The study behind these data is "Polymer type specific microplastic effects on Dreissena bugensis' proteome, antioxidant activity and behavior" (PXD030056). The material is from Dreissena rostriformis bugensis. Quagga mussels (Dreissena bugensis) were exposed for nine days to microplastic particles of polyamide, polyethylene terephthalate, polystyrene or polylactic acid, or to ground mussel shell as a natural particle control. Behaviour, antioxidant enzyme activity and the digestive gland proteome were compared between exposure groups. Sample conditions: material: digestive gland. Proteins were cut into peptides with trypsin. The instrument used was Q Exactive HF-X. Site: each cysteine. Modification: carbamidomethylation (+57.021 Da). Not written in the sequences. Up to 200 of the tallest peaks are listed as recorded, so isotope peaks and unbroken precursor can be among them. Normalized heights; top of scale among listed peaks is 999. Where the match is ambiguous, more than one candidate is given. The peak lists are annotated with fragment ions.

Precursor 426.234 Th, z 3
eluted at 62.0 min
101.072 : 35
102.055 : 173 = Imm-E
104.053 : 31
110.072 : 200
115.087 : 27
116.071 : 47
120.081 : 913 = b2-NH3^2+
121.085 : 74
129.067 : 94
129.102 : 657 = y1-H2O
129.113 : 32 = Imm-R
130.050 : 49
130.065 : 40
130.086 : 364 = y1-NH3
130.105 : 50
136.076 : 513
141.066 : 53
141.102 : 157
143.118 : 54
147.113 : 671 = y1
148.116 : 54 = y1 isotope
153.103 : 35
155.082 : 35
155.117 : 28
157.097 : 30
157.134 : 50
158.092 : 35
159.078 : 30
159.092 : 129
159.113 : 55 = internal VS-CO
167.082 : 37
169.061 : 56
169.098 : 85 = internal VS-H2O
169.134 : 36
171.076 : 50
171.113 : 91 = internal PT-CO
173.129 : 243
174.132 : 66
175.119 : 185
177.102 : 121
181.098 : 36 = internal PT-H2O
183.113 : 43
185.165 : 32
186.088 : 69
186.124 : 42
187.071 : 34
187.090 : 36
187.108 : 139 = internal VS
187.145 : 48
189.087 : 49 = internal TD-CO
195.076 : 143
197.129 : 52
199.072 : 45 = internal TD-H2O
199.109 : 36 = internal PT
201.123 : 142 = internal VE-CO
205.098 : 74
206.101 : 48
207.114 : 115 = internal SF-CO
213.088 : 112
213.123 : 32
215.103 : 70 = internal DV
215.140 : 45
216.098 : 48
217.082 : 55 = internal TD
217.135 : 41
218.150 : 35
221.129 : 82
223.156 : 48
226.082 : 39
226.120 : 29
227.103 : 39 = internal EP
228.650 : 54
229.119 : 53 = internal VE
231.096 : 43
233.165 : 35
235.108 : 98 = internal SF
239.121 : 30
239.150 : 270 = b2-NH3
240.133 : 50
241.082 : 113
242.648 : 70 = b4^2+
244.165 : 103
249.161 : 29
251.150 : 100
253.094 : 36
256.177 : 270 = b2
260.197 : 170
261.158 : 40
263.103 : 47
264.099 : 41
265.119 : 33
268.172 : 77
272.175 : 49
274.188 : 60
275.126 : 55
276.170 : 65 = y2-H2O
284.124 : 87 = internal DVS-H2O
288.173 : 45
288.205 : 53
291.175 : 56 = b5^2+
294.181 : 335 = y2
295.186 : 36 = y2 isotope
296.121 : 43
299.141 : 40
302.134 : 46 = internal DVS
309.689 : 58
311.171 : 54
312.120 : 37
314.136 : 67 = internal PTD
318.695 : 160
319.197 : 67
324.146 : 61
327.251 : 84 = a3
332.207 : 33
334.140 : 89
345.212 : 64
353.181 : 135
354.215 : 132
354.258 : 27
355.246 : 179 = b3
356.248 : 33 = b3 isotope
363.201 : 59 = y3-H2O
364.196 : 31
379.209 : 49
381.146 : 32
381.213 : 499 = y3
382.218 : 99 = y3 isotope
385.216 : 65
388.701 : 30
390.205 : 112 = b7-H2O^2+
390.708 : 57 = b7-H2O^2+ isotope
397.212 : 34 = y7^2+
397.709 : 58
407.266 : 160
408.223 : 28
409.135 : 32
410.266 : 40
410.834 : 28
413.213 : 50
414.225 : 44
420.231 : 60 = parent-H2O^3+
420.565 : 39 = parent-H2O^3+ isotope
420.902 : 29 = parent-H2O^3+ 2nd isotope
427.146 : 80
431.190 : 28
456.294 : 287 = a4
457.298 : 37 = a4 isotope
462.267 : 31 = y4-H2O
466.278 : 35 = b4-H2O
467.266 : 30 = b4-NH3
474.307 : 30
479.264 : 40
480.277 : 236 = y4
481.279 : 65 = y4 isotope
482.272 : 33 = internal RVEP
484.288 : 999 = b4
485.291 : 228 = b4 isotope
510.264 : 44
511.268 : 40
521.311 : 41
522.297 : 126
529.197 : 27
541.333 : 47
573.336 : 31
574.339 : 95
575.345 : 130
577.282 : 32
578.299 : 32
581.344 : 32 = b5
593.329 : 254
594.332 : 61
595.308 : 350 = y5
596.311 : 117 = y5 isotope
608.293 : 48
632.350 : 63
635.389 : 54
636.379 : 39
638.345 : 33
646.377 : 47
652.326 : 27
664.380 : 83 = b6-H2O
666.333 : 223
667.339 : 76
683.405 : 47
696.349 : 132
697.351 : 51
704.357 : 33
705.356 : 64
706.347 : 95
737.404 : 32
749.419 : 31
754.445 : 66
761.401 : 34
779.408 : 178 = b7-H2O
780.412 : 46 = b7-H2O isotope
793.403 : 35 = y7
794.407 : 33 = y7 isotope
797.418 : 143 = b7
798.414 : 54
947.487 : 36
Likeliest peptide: VRVEPTDVSFK - very high
Molecular formula: C57H93N15O18 | Monoisotopic mass: 1275.6823 Da | Intensity explained: 51% | Bond coverage: 9 of 10 | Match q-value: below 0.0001 | Order taken from the database: V1-R2